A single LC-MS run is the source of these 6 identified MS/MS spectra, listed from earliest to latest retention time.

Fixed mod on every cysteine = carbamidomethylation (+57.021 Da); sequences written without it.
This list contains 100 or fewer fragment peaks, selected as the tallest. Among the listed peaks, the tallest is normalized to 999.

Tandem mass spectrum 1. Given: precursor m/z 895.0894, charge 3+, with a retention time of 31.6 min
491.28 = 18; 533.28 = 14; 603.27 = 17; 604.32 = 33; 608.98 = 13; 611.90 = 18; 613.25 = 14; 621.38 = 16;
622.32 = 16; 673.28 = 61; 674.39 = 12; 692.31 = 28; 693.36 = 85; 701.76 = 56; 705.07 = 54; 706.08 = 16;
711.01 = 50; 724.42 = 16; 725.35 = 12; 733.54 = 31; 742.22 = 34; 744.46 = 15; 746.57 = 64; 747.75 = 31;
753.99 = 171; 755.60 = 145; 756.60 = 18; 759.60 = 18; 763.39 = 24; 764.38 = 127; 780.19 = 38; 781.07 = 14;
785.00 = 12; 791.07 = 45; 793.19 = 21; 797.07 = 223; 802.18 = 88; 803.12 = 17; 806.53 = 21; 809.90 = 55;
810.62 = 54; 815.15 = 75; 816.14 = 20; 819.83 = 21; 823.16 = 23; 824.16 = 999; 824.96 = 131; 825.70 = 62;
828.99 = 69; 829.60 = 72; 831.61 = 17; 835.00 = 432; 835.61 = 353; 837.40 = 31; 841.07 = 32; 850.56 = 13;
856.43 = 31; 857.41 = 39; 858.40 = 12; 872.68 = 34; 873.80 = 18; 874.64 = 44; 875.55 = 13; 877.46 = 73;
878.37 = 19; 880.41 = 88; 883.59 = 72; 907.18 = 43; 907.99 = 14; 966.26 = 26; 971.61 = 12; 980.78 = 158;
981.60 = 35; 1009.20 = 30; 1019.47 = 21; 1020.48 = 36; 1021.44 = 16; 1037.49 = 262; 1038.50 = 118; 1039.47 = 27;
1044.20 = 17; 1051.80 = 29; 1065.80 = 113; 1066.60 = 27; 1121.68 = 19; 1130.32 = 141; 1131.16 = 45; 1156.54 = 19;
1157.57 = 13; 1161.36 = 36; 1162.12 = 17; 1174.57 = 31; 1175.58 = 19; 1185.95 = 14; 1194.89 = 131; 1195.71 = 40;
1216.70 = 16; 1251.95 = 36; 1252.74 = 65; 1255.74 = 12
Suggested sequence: SSTSPHRPRFSPATHPSEGLEENY 0.99
Modifications: none
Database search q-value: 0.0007
Protein match: Plasminogen (PLG, P00747)
Residues the ladder does not order: S1-T14, P16-E18, G19-L20
Peaks accounted for: {"b21 3+": 753.99, "b14 2+": 755.60, "b22 3+": 797.07, "b15 2+": 824.16, "b23 3+": 835.00, "b18 2+": 980.78, "y9-H2O": 1019.47, "y9": 1037.49, "y9 13C": 1038.50, "b20 2+": 1065.80, "b21 2+": 1130.32, "y10": 1174.57, "y10 13C": 1175.58, "b22 2+": 1194.89}

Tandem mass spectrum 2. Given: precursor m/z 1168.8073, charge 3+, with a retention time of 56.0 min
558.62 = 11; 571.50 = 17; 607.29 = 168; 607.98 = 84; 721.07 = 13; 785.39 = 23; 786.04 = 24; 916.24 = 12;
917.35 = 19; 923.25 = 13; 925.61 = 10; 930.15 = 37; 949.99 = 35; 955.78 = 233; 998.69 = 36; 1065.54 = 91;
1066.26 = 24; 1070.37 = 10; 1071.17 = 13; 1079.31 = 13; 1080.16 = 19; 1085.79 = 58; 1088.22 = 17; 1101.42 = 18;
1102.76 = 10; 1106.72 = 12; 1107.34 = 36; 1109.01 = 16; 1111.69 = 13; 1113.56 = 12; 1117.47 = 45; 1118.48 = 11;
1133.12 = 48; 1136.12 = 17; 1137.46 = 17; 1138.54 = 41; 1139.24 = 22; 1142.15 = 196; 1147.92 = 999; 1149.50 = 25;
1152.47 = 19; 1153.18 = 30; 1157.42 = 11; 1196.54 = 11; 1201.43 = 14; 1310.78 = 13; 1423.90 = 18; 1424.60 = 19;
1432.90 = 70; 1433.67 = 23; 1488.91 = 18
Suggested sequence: (pyro)-QVVRSRTCQDINECETTNECREDEM(ox)CW 0.90
Modifications: cyclisation to pyroglutamate on the N-terminus and oxidation on M25
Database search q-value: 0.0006
Protein match: EGF-containing fibulin-like extracellular matrix protein 1 (EFEMP1, Q12805)
Residues the ladder does not order: Q1-D10, I11-E13, C14-E15, T16-D23, M25-W27
Peaks accounted for: {"b10 2+": 607.29, "b13 2+": 785.39, "b15 2+": 930.15, "b23 3+": 955.78, "b24 3+": 998.69, "b23 2+": 1432.90}

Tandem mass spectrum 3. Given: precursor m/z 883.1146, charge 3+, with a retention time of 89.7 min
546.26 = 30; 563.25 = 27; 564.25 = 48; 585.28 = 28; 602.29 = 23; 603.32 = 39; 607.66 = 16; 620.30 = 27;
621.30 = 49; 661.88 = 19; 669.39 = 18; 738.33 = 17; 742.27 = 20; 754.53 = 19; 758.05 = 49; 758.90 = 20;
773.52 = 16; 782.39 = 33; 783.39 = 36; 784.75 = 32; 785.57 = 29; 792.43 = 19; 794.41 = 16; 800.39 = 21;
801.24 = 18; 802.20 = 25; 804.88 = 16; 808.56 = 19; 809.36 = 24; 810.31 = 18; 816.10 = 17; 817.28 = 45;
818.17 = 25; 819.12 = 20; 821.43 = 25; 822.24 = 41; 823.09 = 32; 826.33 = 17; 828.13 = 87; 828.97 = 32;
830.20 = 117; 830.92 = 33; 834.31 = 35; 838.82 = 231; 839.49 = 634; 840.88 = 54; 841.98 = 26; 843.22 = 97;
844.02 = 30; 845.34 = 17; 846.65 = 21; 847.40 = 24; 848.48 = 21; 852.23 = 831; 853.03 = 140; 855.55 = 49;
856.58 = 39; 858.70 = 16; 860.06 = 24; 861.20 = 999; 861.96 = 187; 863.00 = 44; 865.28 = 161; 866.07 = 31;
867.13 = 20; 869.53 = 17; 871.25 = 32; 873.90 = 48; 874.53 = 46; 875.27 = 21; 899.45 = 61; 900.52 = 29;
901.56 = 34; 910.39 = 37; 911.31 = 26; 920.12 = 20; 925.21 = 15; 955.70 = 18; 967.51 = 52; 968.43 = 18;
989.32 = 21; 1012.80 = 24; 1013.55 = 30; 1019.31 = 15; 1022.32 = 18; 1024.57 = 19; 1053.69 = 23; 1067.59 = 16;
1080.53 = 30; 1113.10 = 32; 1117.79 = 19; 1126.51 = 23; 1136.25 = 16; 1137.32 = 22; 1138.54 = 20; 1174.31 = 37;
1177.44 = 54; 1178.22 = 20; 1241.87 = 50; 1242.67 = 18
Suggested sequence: NWLEKEVPKGGVTEISAADKAEEF 0.90
Modifications: none
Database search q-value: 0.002
Protein match: Xaa-Pro aminopeptidase 1 (XPNPEP1, Q9NQW7)
Residues the ladder does not order: N1-E6, P8-E14, S16-A17, A18-E23
Peaks accounted for: {"b6": 800.39, "y7": 809.36, "b23 3+": 828.13, "y23-H2O 3+ or y23-NH3 3+": 839.49, "b7": 899.45, "b7 13C": 900.52, "y9": 967.51, "y9 13C": 968.43, "y10": 1080.53}

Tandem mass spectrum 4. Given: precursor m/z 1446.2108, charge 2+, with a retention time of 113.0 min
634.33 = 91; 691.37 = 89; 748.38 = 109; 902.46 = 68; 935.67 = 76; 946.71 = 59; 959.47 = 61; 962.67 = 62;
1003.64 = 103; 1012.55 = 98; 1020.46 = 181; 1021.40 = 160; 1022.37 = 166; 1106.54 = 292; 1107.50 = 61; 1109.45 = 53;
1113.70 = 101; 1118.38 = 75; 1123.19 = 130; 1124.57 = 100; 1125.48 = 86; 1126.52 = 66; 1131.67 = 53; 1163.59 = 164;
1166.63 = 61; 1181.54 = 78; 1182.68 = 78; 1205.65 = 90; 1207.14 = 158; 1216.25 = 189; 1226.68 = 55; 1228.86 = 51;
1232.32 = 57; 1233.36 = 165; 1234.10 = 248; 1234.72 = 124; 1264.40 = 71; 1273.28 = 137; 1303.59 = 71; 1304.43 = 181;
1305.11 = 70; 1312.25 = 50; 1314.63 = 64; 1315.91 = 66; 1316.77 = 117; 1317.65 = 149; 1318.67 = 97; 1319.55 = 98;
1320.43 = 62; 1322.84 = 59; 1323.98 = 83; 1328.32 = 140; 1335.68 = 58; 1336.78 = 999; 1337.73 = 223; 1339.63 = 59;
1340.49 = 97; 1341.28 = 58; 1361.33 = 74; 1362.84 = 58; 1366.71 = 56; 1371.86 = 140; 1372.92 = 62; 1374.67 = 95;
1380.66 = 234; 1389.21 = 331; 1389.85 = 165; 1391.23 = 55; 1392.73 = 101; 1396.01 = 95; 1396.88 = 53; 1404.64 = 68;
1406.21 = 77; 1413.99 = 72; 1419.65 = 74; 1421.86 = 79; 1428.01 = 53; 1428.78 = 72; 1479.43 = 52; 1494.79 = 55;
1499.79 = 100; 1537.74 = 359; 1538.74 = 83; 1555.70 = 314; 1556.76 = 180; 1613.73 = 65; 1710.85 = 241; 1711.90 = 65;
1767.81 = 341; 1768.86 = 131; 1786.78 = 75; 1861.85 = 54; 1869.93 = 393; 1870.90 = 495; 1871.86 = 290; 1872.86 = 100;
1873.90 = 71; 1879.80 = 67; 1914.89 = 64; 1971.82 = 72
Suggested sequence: GGPGGVGGLGGPGGFGPGGYPGGIHEVSVNQSL 0.99
Modifications: none
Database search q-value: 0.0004
Protein match: Keratin, type II cytoskeletal 2 epidermal (KRT2, P35908)
Residues the ladder does not order: P3-G4, G5-V6, G8-G14, P21-I24, H25-V27, S28-V29, Q31-L33
Peaks accounted for: {"b9-H2O": 634.33, "b10-H2O": 691.37, "b11-H2O": 748.38, "b13-H2O": 902.46, "b14-H2O": 959.47, "y9": 1012.55, "b15-H2O": 1106.54, "b27 2+": 1123.19, "b15": 1124.57, "b16-H2O": 1163.59, "b16": 1181.54, "y26 2+": 1205.65, "b29 2+": 1216.25, "y27 2+": 1234.10, "b30 2+": 1273.28, "y29 2+": 1312.25, "b18-H2O": 1317.65, "y13-NH3": 1319.55, "y13-NH3 13C": 1320.43, "b18": 1335.68, "y13": 1336.78, "y13 13C": 1337.73, "b19-H2O": 1374.67, "y31 2+": 1389.21, "b19": 1392.73, "y14": 1499.79, "b20-H2O": 1537.74, "b20": 1555.70, "y15": 1556.76, "y16": 1613.73, "y17": 1710.85, "y17 13C": 1711.90, "y18": 1767.81, "y18 13C": 1768.86, "b24-H2O": 1861.85, "b24": 1879.80, "y19": 1914.89}

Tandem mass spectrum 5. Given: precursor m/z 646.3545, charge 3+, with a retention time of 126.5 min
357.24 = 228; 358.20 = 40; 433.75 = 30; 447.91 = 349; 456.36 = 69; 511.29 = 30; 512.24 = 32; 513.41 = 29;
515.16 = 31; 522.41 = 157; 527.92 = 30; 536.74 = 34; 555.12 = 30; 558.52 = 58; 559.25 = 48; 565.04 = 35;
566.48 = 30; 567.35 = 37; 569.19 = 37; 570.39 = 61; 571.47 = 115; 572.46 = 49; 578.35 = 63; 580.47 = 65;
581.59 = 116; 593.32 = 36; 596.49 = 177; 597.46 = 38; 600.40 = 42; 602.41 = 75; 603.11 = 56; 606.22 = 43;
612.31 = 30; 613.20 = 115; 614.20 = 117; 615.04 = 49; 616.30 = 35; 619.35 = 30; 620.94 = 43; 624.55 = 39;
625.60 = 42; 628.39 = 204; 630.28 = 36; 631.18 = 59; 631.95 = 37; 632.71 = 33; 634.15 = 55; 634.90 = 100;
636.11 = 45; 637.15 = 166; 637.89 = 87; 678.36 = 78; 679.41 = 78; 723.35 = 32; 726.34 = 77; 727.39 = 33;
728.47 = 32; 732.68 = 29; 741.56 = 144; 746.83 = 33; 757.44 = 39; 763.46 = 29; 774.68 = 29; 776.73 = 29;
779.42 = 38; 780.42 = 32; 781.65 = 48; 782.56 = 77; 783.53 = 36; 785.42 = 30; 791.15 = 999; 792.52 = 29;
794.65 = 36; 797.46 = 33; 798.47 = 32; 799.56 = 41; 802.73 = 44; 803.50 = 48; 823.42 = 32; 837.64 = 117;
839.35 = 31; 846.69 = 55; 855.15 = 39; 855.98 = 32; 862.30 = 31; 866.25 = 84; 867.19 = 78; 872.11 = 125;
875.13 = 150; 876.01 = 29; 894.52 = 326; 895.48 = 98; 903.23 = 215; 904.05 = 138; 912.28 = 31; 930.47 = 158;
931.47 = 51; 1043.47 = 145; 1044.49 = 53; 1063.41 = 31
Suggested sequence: PFLELDTNLPANRVPAGL 0.99
Modifications: none
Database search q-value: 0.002
Residues the ladder does not order: P1-L5, D6-N8, A11-R13, P15-A16, G17-L18
Peaks accounted for: {"y4": 357.24, "y9 2+": 447.91, "y5": 456.36, "b9 2+": 522.41, "b5": 600.40, "b13 2+": 741.56, "b14 2+": 791.15, "y8": 797.46, "b16-H2O 2+": 866.25, "b16 2+": 875.13, "y9": 894.52, "y9 13C": 895.48, "b8": 930.47, "b8 13C": 931.47, "b9": 1043.47, "b9 13C": 1044.49}

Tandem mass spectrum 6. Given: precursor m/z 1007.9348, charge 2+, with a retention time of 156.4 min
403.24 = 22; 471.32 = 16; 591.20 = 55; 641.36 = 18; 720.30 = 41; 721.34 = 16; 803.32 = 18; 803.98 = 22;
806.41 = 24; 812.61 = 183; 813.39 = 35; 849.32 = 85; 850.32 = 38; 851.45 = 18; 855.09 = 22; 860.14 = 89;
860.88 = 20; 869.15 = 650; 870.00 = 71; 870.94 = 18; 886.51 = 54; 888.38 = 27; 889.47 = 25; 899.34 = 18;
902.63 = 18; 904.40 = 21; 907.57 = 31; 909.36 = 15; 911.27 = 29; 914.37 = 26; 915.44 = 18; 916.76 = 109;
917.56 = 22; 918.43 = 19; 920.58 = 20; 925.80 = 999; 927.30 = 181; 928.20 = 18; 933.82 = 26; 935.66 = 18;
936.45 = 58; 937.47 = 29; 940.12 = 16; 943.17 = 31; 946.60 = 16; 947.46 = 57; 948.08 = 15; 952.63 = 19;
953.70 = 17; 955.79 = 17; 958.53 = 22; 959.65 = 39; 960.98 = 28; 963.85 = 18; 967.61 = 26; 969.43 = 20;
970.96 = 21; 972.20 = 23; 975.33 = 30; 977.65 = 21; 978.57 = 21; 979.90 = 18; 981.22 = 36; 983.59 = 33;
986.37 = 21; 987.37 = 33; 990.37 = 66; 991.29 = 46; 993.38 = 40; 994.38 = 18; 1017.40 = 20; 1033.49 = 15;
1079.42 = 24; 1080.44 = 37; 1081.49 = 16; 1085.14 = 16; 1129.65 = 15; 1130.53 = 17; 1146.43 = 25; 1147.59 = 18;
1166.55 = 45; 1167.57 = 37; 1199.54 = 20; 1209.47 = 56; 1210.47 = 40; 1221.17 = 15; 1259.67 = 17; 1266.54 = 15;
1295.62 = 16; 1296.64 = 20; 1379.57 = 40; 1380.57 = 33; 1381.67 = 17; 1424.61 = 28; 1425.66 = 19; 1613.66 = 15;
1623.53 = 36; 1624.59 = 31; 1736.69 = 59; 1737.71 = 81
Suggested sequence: CLEGMEESGSEGLDELIF 0.90
Modifications: only the fixed ones
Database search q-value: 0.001
Protein match: Cytosolic non-specific dipeptidase (CNDP2, Q96KP4)
Residues the ladder does not order: C1-E3, G4-M5, G12-L13, D14-E15, I17-F18
Peaks accounted for: {"b3": 403.24, "b5": 591.20, "b6": 720.30, "b6 13C": 721.34, "y7": 806.41, "b7": 849.32, "b7 13C": 850.32, "b8": 936.45, "b8 13C": 937.47, "b9-H2O": 975.33, "b9": 993.38, "b9 13C": 994.38, "b10": 1080.44, "b10 13C": 1081.49, "y11": 1166.55, "y11 13C": 1167.57, "b11": 1209.47, "b11 13C": 1210.47, "b13": 1379.57, "b13 13C": 1380.57, "y13": 1424.61, "y13 13C": 1425.66, "b15": 1623.53, "b15 13C": 1624.59, "b16": 1736.69}

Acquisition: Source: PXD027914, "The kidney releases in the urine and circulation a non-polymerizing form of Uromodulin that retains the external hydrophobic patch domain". This one is from Homo sapiens. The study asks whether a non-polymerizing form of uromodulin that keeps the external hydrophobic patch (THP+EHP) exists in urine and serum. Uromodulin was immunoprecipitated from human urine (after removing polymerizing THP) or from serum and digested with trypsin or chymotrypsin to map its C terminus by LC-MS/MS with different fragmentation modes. Sample details: method: Orbitrap Fusion Lumos, chymotrypsin digest, CID. The peptides come from proteins digested with chymotrypsin. The data were collected using CID fragmentation. Fragment m/z values are accurate only to about 0.5.